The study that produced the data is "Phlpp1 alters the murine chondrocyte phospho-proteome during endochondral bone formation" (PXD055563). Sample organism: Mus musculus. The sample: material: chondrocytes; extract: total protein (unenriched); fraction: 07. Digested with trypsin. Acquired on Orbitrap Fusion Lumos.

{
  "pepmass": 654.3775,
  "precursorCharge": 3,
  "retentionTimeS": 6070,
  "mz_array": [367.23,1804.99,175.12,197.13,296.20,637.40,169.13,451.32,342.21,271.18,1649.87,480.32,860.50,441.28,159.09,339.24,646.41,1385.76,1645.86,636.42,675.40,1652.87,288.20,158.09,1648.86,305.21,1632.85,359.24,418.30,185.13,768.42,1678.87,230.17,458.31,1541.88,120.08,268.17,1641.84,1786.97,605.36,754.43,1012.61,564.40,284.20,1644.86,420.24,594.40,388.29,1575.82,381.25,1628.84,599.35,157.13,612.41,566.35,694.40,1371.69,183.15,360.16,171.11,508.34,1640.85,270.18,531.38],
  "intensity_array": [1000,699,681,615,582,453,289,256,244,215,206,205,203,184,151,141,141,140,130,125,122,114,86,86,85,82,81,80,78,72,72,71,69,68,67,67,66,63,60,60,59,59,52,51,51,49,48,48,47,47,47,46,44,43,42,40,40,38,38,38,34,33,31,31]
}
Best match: unassigned